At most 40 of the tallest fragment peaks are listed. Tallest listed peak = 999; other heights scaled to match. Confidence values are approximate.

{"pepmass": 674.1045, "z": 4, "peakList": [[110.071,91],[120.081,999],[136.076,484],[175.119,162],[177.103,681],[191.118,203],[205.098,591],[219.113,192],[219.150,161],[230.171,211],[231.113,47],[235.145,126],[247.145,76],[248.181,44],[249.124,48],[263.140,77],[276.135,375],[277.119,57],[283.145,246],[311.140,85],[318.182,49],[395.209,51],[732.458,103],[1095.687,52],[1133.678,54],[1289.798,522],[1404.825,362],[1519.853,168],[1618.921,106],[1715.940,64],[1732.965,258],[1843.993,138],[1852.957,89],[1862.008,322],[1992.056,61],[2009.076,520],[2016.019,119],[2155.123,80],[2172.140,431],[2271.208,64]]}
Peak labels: y1 +R 175.119, y4 +AK[+229.1629]E 732.458, y7 +AK[+229.1629]E 1289.798, y8 +D 1404.825, y9 +D 1519.853, y10 +V 1618.921, y11 +N 1732.965, y12 +E 1862.008, y13 +F 2009.076, y14 +Y 2172.140, y15 +V 2271.208, b2 +GF 205.098, b3 +A 276.135, y11-NH3 1715.940, y12-H2O 1843.993, y13-NH3 1992.056, y14-NH3 2155.123, a2 177.103, int(FA-CO) 191.118, int(FA) 219.113, int(FV-CO) 219.150, int(VY-CO) 235.145, int(FV) 247.145, int(FE-CO) 249.124, int(VY) 263.140, int(FE) 277.119, int(YF-CO) 283.145, int(YF) 311.140, int(AFV) 318.182, immonium F 120.081, immonium Y 136.076, tag ion 230.171
Putative IDs: {"GFAFVYFENVDDAK[+229.1629]EAK[+229.1629]ER": "firm"}
Modified residues: a TMT 6/10/11-plex tag on K14 and a TMT 6/10/11-plex tag on K17
Mass error: -0.5 ppm
Intensity explained: 94%
Cleavages seen: 13 of 18
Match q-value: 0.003
From protein: Transformer-2 protein homolog beta (TRA2B, P62995)
Position in protein: 160-178
Protein's organism: Homo sapiens
Measured neutral mass: 2692.389 Da

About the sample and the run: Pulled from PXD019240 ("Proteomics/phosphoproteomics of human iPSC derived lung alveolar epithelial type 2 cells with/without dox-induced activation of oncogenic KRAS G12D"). Organism: Homo sapiens. Recorded for this sample: strain: iPSC line with NKX2-1 GFP and SFTPC tdTomato reporters; material: iPSC-derived alveolar epithelial type 2 cells; genotype: doxycycline-inducible KRAS G12D in AAVS1; extract: whole proteome; tmt mix: doxycycline vs vehicle. Cleaved with trypsin. Note that the instrument was Q Exactive HF-X. Multiply charged fragments may be listed at their singly charged m/z, since the data were charge-deconvoluted.